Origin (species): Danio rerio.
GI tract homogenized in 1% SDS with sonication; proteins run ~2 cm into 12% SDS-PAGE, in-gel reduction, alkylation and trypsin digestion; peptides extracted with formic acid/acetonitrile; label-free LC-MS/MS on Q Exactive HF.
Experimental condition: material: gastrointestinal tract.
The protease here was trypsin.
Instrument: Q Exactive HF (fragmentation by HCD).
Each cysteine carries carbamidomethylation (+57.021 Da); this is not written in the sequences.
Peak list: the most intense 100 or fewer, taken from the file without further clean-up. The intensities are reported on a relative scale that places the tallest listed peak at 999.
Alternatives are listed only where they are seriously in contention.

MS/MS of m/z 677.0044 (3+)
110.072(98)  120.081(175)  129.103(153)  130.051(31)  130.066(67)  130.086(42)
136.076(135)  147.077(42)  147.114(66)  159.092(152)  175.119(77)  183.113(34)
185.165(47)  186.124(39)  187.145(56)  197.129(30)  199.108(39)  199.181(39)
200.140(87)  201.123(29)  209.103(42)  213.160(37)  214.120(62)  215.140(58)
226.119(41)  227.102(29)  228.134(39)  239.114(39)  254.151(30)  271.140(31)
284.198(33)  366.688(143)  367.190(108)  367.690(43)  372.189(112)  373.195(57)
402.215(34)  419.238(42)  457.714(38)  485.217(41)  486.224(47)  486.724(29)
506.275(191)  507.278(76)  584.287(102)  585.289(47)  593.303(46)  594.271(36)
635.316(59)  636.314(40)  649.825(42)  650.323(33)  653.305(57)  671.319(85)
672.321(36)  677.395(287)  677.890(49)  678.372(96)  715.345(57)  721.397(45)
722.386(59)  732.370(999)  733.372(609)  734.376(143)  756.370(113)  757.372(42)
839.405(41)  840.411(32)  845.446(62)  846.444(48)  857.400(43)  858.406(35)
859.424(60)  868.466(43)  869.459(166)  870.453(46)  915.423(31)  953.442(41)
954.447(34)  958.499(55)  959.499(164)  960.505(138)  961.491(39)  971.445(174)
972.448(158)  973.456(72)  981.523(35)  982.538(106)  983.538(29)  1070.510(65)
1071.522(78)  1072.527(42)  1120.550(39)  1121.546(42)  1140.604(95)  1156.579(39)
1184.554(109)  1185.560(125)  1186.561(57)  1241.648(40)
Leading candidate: HTVM[Oxidation]VSWGGVNIPESPFR (confidence 0.99)
Elemental formula: C91H137N25O26S | Precursor mass error: +1.3 ppm | Bonds covered: 14 of 17 | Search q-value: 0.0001 | Protein's organism: Danio rerio | Observed mass: 2027.991 Da | Order not fixed by the main ion series: H1-T2, V3-M4, P16-F17
Identified fragments: 175.119 is y1 | 419.238 is y3 | 506.275 is y4 | 635.316 is y5 | 732.370 is y6 | 366.688 is y6(2+) | 845.446 is y7 | 959.499 is y8 | 239.114 is b2 | 485.217 is b4 | 584.287 is b5 | 671.319 is b6 | 857.400 is b7 | 457.714 is b8(2+) | 971.445 is b9 | 486.224 is b9(2+) | 1070.510 is b10 | 1184.554 is b11 | 402.215 is y3-NH3 | 715.345 is y6-NH3 | 653.305 is b6-H2O | 1120.550 is b11-CH4SO | 183.113 is internal TV-H2O | 186.124 is internal VN-CO | 199.108 is internal PE-CO | 200.140 is internal NI-CO | 201.123 is internal TV | 214.120 is internal VN | 227.102 is internal PE | 228.134 is internal NI | 271.140 is internal GVN | 110.072 is imm(H) | 120.081 is imm(F) | 159.092 is imm(W) | 367.190 is y6(2+) 13C | 367.690 is y6(2+) 13C2 | 486.724 is b9(2+) 13C | 507.278 is y4 13C | 585.289 is b5 13C | 636.314 is y5 13C | 672.321 is b6 13C | 733.372 is y6 13C | 734.376 is y6 13C2 | 846.444 is y7 13C | 858.406 is b7 13C | 960.505 is y8 13C | 972.448 is b9 13C | 973.456 is b9 13C2 | 1071.522 is b10 13C | 1072.527 is b10 13C2 | 1121.546 is b11-CH4SO 13C | 1185.560 is b11 13C | 1186.561 is b11 13C2
Another precursor seems to contribute: ITGTLLYSMVTR [z=2] - 215.140 is b2 | 756.370 is y6 | 869.459 is y7 | 982.538 is y8 | 1140.604 is y10